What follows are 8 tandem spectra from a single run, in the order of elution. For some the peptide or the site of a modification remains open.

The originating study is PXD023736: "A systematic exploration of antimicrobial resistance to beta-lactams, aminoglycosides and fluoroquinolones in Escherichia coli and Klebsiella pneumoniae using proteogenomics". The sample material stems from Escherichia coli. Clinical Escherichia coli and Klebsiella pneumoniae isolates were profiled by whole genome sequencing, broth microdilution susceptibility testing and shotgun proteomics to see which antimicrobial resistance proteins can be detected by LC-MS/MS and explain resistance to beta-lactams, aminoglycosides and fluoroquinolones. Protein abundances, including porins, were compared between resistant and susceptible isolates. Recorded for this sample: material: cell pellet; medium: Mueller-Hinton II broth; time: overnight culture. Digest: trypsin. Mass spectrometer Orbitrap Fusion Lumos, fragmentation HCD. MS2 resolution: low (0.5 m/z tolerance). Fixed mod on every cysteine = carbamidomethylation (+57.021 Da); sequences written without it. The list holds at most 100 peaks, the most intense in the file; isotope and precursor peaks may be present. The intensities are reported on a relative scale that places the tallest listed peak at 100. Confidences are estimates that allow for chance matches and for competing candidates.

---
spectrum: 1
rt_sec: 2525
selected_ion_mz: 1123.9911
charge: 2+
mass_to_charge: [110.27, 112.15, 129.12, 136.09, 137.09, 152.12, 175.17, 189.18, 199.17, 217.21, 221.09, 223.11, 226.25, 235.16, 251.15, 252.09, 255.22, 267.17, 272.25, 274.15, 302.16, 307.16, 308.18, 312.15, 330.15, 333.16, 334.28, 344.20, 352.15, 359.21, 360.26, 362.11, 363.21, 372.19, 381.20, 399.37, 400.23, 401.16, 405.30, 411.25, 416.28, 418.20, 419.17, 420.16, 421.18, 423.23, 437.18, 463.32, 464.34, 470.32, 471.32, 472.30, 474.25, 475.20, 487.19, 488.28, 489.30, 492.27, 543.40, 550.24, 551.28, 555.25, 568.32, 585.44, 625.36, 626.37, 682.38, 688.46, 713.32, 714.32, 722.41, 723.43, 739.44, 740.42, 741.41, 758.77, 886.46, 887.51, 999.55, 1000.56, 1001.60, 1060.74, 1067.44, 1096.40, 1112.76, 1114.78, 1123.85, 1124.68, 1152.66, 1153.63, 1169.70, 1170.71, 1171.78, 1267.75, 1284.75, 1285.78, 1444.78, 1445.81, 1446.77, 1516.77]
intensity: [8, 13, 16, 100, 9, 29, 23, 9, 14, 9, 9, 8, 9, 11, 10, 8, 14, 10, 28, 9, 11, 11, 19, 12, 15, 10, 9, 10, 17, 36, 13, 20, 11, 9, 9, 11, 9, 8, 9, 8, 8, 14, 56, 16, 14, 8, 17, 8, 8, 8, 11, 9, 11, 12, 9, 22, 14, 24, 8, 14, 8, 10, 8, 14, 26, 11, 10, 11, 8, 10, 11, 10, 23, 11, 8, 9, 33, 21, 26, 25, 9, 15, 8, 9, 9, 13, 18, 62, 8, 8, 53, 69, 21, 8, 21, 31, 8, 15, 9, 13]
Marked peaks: 175.17 = y1, 272.25 = y2, 359.21 = y3, 488.28 = y4, 625.36 = y5, 739.44 = y6, 886.46 = y7, 999.55 = y8, 1112.76 = y9, 1169.70 = y10, 585.44 = y10^2+, 1284.75 = y11, 1444.78 = y12, 217.21 = b2, 437.18 = b4, 568.32 = b5, 255.22 = y2-NH3, 470.32 = y4-H2O, 722.41 = y6-NH3, 1152.66 = y10-NH3, 1267.75 = y11-NH3, 199.17 = b2-H2O, 362.11 = b3-H2O, 419.17 = b4-H2O, 550.24 = b5-H2O, 713.32 = b6-H2O, 189.18 = a2, 352.15 = a3, 1114.78 = p-H2O^2+, 110.27 = H immonium, 136.09 = Y immonium, 360.26 = y3 isotope, 420.16 = b4-H2O isotope, 626.37 = y5 isotope, 740.42 = y6 isotope, 887.51 = y7 isotope
Possible sequences: {"ESYGMYACN(+0.98)GILFNHESPR with an M+1 precursor": 0.85}
Mods: deamidation on N9; Explained intensity: 46%; Source protein: GDP-mannose 4,6-dehydratase (gmd, P0AC90)

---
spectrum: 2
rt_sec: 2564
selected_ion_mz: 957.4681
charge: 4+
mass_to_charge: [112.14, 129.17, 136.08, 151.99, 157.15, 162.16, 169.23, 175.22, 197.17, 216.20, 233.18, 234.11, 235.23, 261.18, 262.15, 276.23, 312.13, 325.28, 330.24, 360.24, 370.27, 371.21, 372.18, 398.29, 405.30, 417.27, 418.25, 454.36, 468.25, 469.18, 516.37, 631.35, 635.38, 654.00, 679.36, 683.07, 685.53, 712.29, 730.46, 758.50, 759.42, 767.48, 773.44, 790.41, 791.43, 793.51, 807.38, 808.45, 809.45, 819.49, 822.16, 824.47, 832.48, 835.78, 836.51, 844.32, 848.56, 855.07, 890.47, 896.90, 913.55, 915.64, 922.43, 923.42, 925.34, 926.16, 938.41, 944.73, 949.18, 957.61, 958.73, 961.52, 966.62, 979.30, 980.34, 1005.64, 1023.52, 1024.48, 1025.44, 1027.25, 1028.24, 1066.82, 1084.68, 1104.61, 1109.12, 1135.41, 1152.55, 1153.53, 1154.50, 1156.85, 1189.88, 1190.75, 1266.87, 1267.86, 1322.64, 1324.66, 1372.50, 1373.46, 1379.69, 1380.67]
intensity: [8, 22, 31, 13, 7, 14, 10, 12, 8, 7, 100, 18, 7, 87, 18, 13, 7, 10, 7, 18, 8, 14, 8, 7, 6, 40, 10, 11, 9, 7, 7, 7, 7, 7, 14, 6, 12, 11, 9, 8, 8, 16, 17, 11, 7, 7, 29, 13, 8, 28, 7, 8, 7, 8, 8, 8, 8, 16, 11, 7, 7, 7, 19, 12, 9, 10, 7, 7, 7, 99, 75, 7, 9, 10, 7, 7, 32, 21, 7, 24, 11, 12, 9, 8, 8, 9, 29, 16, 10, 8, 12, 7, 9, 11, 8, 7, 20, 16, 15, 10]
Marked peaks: 175.22 = y1, 276.23 = y2, 405.30 = y3, 679.36 = y5, 807.38 = y6, 922.43 = y7, 1023.52 = y8, 1152.55 = y9, 1322.64 = y11, 1379.69 = y12, 1372.50 = y24^2+, 1104.61 = y29^3+, 1189.88 = y32^3+, 261.18 = b2, 360.24 = b3, 417.27 = b4, 516.37 = b5, 631.35 = b6, 1084.68 = b10, 1027.25 = b19^2+, 773.44 = b21^3+, 855.07 = b24^3+, 157.15 = y1-H2O, 790.41 = y6-NH3, 233.18 = a2, 136.08 = Y immonium, 418.25 = b4 isotope, 791.43 = y6-NH3 isotope, 808.45 = y6 isotope, 923.42 = y7 isotope, 1024.48 = y8 isotope, 1153.53 = y9 isotope, 1380.67 = y12 isotope
Possible sequences: {"(+26.02)-AYVGVDPVKEPIPVRPTAHYTMGGIETDQNCETR": 0.90}
Mods: an acetaldehyde adduct on the N-terminus; Explained intensity: 46%; Source protein: Fumarate reductase flavoprotein subunit (frdA, P00363)

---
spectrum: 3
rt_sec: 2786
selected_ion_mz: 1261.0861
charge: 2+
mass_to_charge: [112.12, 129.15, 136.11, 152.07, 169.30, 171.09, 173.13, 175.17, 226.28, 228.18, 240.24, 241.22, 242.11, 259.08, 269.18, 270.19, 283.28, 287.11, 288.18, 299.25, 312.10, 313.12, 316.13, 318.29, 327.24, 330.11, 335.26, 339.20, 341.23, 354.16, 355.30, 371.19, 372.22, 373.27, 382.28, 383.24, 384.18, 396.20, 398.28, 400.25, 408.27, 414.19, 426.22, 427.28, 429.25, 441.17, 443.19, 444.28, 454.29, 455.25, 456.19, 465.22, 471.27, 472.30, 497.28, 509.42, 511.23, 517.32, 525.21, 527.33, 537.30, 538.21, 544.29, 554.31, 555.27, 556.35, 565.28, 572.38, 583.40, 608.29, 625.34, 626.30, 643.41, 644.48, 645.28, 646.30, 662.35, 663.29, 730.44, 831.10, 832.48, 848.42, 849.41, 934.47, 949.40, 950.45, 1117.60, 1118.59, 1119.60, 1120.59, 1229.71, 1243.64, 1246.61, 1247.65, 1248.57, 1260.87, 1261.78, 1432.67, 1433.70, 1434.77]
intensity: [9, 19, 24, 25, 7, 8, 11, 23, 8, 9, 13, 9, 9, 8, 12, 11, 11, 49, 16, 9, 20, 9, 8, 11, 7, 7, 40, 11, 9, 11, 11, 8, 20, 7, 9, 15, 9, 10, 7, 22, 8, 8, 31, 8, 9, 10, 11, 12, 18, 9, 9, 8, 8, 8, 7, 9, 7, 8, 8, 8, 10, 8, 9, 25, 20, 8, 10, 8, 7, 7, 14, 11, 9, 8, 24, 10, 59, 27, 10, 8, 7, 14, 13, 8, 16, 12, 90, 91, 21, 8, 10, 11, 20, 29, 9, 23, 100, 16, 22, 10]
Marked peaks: 175.17 = y1, 335.26 = y2, 565.28 = y4, 662.35 = y5, 848.42 = y6, 949.40 = y7, 1117.60 = y9, 1246.61 = y10, 1432.67 = y11, 173.13 = b2, 287.11 = b3, 400.25 = b4, 471.27 = b5, 572.38 = b6, 643.41 = b7, 730.44 = b8, 645.28 = y5-NH3, 269.18 = b3-H2O, 382.28 = b4-H2O, 383.24 = b4-NH3, 454.29 = b5-NH3, 554.31 = b6-H2O, 625.34 = b7-H2O, 259.08 = a3, 372.22 = a4, 443.19 = a5, 544.29 = a6, 646.30 = y5-NH3 isotope, 663.29 = y5 isotope, 950.45 = y7 isotope
Possible sequences: {"N(+0.98)GNLATASTEKWEPATWPTECR with an M+1 precursor": 0.65, "NGN(+0.98)LATASTEKWEPATWPTECR with an M+1 precursor": 0.25}
Source protein: Hydrogenase-1 large chain (hyaB, P0ACD8)

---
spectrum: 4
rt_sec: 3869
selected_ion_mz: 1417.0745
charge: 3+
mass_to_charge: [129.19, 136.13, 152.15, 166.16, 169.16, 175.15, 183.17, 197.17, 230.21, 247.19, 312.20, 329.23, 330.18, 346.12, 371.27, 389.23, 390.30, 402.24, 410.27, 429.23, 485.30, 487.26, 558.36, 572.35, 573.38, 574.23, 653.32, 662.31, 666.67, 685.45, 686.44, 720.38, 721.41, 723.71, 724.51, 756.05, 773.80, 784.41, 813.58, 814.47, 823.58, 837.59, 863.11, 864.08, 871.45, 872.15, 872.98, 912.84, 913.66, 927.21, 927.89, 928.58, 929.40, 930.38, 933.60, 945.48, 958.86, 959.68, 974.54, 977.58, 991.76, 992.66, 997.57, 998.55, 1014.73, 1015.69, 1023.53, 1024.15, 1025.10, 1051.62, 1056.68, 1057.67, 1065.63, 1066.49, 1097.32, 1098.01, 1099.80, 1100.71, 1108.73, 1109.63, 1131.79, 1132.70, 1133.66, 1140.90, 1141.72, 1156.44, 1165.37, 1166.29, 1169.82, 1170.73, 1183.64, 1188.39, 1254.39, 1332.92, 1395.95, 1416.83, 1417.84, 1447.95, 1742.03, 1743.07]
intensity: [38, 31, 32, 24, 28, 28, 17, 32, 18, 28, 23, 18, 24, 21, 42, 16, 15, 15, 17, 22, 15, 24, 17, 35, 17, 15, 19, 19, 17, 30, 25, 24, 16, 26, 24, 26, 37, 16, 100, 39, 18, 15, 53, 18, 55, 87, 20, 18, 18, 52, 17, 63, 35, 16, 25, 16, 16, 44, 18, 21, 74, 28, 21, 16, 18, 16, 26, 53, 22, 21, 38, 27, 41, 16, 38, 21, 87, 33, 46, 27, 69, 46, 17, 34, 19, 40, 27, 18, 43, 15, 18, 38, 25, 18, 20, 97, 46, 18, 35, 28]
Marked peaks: 175.15 = y1, 371.27 = y3, 485.30 = y4, 572.35 = y5, 685.45 = y6, 813.58 = y7, 928.58 = y8, 1056.68 = y9, 1169.82 = y10, 1332.92 = y11, 1742.03 = y15, 247.19 = b2, 346.12 = b3, 784.41 = b7, 997.57 = b9, 756.05 = b14^2+, 837.59 = b15^2+, 1023.53 = b18^2+, 1097.32 = b19^2+, 1140.90 = b20^2+, 429.23 = b4-H2O, 653.32 = b6-H2O, 1014.73 = b18-H2O^2+, 1131.79 = b20-H2O^2+, 1188.39 = b31^3+ or b21-H2O^2+, 136.13 = Y immonium, 573.38 = y5 isotope, 814.47 = y7 isotope, 929.40 = y8 isotope, 998.55 = b9 isotope, 1057.67 = y9 isotope, 1170.73 = y10 isotope, 1743.07 = y15 isotope
Possible sequences: {"VM(+15.99)VTSHLGRPTEGEYNEEFSLLPVVNYLKDKLSNPVR with an M+2 precursor": 0.90, "VM(+15.99)VTSHLGRPTEGEYNEEFSLLPVVN(+0.98)YLKDKLSNPVR with an M+1 precursor": 0.05}
A deamidated peptide is hard to tell from a heavier isotope of the unmodified one.
Mods: oxidation on M2; Explained intensity: 35%; Source protein: Phosphoglycerate kinase (pgk, Q8XD03)

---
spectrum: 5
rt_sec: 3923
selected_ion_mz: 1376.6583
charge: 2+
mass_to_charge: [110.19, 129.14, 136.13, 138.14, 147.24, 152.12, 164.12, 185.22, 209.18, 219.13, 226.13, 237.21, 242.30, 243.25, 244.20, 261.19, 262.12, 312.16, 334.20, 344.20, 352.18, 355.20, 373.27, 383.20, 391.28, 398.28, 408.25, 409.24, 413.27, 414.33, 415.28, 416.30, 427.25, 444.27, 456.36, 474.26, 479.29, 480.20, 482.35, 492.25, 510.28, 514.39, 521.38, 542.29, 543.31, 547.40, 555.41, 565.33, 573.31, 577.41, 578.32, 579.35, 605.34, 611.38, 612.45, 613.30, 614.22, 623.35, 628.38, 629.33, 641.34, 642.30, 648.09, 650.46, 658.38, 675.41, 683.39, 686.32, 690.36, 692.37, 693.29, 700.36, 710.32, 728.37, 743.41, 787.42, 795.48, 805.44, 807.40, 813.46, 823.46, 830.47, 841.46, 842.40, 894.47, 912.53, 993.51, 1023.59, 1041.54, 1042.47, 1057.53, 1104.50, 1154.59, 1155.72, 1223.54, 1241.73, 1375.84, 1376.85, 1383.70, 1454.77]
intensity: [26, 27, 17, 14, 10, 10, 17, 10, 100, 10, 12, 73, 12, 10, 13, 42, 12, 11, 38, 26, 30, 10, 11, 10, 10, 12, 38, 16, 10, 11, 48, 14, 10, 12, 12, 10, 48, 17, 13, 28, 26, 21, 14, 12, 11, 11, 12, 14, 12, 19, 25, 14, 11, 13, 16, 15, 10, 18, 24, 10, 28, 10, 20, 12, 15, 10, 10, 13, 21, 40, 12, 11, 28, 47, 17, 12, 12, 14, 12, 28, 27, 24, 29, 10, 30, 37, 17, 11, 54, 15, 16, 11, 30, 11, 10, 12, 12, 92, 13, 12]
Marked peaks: 147.24 = y1, 261.19 = y2, 408.25 = y3, 479.29 = y4, 578.32 = y5, 692.37 = y6, 807.40 = y7, 894.47 = y8, 1057.53 = y9, 237.21 = b2, 352.18 = b3, 409.24 = b4, 510.28 = b5, 641.34 = b6, 728.37 = b7, 841.46 = b8, 912.53 = b9, 1041.54 = b10, 1154.59 = b11, 1241.73 = b12, 1383.70 = b14, 1454.77 = b15, 129.14 = y1-H2O, 244.20 = y2-NH3, 675.41 = y6-NH3, 219.13 = b2-H2O, 334.20 = b3-H2O, 391.28 = b4-H2O, 492.25 = b5-H2O, 623.35 = b6-H2O, 710.32 = b7-H2O, 823.46 = b8-H2O, 1023.59 = b10-H2O, 1223.54 = b12-H2O, 209.18 = a2, 482.35 = a5, 700.36 = a7, 813.46 = a8, 136.13 = Y immonium, 480.20 = y4 isotope, 642.30 = b6 isotope, 693.29 = y6 isotope, 842.40 = b8 isotope, 1042.47 = b10 isotope, 1155.72 = b11 isotope
Possible sequences: {"HVN(+0.98)GTMSLAELSAAALQYSDNVAM(+15.99)NK": 0.99}
Mods: deamidation on N3 and oxidation on M24; Explained intensity: 57%; Source protein: Beta-lactamase (blaCTX-M-15, A0A348AW30)

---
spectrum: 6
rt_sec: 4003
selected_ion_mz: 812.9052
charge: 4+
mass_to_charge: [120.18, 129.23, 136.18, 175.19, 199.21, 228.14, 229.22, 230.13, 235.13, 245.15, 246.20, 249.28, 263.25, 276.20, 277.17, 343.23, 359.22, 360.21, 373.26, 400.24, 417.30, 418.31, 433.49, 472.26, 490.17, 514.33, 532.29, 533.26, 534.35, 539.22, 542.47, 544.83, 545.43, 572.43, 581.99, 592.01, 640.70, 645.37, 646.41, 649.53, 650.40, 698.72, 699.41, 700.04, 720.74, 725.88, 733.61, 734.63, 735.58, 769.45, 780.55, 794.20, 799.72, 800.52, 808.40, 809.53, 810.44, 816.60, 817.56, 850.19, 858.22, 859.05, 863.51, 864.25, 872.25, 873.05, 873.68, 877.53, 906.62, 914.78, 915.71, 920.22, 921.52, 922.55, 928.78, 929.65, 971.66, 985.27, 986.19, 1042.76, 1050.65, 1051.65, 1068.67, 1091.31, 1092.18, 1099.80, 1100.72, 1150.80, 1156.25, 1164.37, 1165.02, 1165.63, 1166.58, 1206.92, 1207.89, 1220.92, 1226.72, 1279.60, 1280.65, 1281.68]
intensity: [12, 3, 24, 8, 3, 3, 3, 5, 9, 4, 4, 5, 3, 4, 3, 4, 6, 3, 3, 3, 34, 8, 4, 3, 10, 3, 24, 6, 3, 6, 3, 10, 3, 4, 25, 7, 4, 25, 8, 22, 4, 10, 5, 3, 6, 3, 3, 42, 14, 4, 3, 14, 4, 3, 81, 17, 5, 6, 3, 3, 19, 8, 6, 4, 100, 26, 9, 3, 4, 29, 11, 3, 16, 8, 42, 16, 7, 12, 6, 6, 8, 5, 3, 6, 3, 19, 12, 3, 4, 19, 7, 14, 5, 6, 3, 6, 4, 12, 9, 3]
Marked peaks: 175.19 = y1, 417.30 = y4, 532.29 = y5, 645.37 = y6, 808.40 = y7, 921.52 = y8, 1165.63 = y10, 1279.60 = y11, 514.33 = b4, 780.55 = b6, 649.53 = b10^2+, 734.63 = b12^2+, 872.25 = b14^2+, 581.99 = b14^3+, 928.78 = b15^2+, 985.27 = b16^2+, 1099.80 = b18^2+, 1164.37 = b19^2+, 228.14 = y2-H2O, 343.23 = y3-NH3, 400.24 = y4-NH3, 129.23 = a1, 276.20 = a2, 373.26 = a3, 120.18 = F immonium, 136.18 = Y immonium, 418.31 = y4 isotope, 533.26 = y5 isotope, 646.41 = y6 isotope, 809.53 = y7 isotope, 922.55 = y8 isotope, 1166.58 = y10 isotope
Possible sequences: {"RFPLHEMRDDVAFQIINDELYLDGNAR with an M+1 precursor": 0.45, "RFPLHEMR(+0.98)DDVAFQIINDELYLDGNAR": 0.25, "RFPLHEMRDDVAFQ(+0.98)IINDELYLDGNAR": 0.05, "RFPLHEMRDDVAFQIIN(+0.98)DELYLDGNAR": 0.05}

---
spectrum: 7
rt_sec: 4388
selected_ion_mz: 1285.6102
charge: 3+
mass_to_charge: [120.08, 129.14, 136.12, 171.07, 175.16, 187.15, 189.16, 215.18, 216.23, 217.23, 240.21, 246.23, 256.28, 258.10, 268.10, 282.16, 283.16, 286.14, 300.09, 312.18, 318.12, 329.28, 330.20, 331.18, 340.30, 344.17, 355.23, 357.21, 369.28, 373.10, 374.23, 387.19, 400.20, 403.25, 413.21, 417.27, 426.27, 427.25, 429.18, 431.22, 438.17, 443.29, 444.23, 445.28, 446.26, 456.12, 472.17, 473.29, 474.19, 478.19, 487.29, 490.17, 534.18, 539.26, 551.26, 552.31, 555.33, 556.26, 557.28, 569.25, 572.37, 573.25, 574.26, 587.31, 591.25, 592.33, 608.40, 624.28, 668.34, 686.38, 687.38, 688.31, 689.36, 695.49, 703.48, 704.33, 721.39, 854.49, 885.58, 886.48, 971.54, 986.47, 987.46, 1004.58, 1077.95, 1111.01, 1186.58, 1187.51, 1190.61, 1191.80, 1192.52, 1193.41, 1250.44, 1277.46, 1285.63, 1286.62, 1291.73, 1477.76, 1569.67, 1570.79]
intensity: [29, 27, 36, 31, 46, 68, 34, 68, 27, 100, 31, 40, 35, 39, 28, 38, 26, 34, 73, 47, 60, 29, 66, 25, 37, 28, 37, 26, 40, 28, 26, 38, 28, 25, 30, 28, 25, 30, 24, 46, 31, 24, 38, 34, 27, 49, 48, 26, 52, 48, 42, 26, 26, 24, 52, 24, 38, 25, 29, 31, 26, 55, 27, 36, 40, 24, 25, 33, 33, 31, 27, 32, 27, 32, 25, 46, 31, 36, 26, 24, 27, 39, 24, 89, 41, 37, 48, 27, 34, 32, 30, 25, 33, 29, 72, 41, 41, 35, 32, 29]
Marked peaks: 175.16 = y1, 246.23 = y2, 551.26 = y5, 688.31 = y6, 1250.44 = y11, 971.54 = y18^2+, 854.49 = y23^3+, 215.18 = b2, 330.20 = b3, 431.22 = b4, 704.33 = b7, 426.27 = b8^2+, 1111.01 = b20^2+, 312.18 = b3-H2O, 413.21 = b4-H2O, 587.31 = b6-H2O, 686.38 = b7-H2O, 187.15 = a2, 403.25 = a4, 534.18 = y5-NH3 or b10^2+, 120.08 = F immonium, 136.12 = Y immonium, 552.31 = y5 isotope
Possible sequences: {"ITDTSSVFNTDLLYTIELGHGLN(+0.98)VAECMAHSAM(+15.99)AR": 0.60, "ITDTSSVFNTDLLYTIELGHGLNVAECMAHSAM(+15.99)AR with an M+1 precursor": 0.15}
A deamidated peptide is hard to tell from a heavier isotope of the unmodified one.

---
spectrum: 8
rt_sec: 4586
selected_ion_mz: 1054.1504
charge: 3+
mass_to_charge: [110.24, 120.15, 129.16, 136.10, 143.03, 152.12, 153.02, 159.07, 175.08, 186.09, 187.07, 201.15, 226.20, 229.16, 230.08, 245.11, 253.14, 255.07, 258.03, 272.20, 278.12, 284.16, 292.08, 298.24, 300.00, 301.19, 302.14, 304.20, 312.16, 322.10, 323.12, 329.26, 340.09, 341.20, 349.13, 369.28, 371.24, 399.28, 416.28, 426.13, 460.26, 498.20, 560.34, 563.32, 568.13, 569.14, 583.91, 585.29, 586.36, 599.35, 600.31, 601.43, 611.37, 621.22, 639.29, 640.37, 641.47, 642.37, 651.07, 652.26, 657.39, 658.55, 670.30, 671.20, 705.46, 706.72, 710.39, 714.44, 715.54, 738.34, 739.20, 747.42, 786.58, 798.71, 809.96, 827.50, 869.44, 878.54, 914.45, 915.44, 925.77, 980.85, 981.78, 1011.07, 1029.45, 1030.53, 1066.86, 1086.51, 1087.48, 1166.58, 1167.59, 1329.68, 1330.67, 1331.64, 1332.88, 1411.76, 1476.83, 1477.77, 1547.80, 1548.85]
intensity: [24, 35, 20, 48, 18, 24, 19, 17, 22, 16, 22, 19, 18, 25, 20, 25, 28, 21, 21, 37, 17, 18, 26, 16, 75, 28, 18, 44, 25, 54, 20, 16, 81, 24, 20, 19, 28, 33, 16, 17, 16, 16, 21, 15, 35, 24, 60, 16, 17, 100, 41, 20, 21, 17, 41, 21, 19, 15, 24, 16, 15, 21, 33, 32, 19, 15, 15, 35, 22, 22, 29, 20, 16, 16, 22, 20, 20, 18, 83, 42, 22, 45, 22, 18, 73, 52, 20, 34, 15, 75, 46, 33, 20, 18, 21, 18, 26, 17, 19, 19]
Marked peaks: 272.20 = y2, 599.35 = y5, 714.44 = y6, 827.50 = y7, 914.45 = y8, 1166.58 = y10, 583.91 = y10^2+, 1329.68 = y11, 1476.83 = y12, 1547.80 = y13, 809.96 = y14^2+, 980.85 = y18^2+, 340.09 = b3, 568.13 = b5, 639.29 = b6, 738.34 = b7, 869.44 = b8, 1086.51 = b10, 651.07 = b12^2+, 925.77 = b26^3+, 322.10 = b3-H2O, 312.16 = a3, 710.39 = a7, 175.08 = y1 or a2, 1029.45 = b9 or y9, 110.24 = H immonium, 120.15 = F immonium, 136.10 = Y immonium, 600.31 = y5 isotope, 640.37 = b6 isotope, 915.44 = y8 isotope, 1087.48 = b10 isotope, 1167.59 = y10 isotope, 1477.77 = y12 isotope, 1548.85 = y13 isotope
Possible sequences: {"DSHPMAVMCGITGALAAFYHDSLDVNNPR with an M+1 precursor": 0.45, "DSHPMAVMCGITGALAAFYHDSLDVNN(+0.98)PR": 0.15}